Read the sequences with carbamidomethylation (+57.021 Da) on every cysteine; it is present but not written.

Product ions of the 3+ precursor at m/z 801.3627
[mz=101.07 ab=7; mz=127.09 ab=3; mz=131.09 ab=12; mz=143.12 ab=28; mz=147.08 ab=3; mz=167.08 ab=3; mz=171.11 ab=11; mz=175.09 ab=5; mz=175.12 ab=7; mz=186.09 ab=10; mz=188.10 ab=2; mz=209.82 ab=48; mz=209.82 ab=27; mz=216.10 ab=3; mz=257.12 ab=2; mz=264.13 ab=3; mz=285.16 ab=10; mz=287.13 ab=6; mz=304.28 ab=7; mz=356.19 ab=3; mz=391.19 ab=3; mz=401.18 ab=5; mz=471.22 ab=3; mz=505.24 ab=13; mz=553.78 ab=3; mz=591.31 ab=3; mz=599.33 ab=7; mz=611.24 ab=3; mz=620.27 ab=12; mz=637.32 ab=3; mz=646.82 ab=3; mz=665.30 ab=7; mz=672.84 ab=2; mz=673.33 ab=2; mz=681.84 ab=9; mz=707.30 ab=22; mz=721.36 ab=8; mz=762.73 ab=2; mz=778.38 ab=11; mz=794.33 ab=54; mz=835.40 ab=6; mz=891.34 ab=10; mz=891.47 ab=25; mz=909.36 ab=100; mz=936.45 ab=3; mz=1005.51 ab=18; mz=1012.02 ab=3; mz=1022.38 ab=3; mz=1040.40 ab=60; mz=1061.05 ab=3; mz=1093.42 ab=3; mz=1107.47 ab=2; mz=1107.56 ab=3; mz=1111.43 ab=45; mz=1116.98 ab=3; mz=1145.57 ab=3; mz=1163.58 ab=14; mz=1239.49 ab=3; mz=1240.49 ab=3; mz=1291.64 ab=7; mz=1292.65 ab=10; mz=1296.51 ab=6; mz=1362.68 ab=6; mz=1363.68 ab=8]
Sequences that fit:
1. GINADGHLINTGQAMDSSDNSER (near certain)
PTMs: none; Calculated mass: 2401.0564 Da; Precursor error: +4.1 ppm; Share of listed intensity explained: 79%; Cleavages seen: 19 of 22; Protein: Transcription factor Sp3 (SP3, Q02447); Organism: Homo sapiens; Precursor neutral mass: 2401.066 Da; Order not fixed by the main ion series: G1-I2, G6-H7, S21-E22
Peak identities:
175.12  y1
391.19  y3
505.24  y4
620.27  y5
707.30  y6
794.33  y7
909.36  y8
1040.40  y9
1111.43  y10
1239.49  y11
1296.51  y12
171.11  b2
285.16  b3
356.19  b4
471.22  b5
665.30  b7
778.38  b8
891.47  b9
1005.51  b10
553.78  b11 2+
1163.58  b12
1291.64  b13
1362.68  b14
681.84  b14 2+
287.13  y2-NH3
891.34  y8-H2O
1022.38  y9-H2O
1093.42  y10-H2O
611.24  y11-H2O 2+
1107.47  y21-H2O 2+
1145.57  b12-H2O
637.32  b13-H2O 2+
672.84  b14-H2O 2+
673.33  b14-NH3 2+
143.12  a2
186.09  int(NA)
188.10  int(NT-CO)
216.10  int(NT)
257.12  int(GQA)
401.18  int(NTGQ)
101.07  Imm-Q
1240.49  y11 isotope
1292.65  b13 isotope
1363.68  b14 isotope

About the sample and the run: Sample origin: Homo sapiens. Recorded for this sample: strain: U2OS; material: cells; extract: SUMO-modified peptides enriched; method: Q Exactive HF, fractionated; fraction: fraction 2. Fragmentation | HCD.